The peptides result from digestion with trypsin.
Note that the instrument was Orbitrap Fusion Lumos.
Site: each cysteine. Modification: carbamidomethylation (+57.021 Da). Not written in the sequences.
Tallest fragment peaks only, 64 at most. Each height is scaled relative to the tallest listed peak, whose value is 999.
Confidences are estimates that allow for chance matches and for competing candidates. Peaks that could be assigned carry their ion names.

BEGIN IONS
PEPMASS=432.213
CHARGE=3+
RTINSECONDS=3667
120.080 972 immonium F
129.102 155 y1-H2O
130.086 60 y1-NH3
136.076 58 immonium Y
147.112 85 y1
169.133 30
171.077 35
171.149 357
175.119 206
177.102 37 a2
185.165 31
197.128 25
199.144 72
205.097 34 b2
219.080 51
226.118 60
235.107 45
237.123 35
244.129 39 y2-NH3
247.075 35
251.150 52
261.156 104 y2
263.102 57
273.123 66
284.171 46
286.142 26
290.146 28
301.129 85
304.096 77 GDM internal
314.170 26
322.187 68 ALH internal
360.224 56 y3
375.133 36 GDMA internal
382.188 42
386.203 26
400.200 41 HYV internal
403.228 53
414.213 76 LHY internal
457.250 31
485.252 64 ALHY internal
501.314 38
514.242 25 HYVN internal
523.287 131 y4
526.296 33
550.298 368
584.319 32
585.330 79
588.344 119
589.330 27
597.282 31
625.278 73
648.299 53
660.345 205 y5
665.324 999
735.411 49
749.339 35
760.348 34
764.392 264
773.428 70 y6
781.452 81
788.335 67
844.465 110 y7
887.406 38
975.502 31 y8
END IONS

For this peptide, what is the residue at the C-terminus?
Lysine (K)

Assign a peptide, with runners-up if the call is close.
FGDMALHYVNK
Certainty: 0.99

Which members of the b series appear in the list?
b2.

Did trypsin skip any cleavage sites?
No site was missed.

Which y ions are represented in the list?
y1, y2, y3, y4, y5, y6, y7 and y8.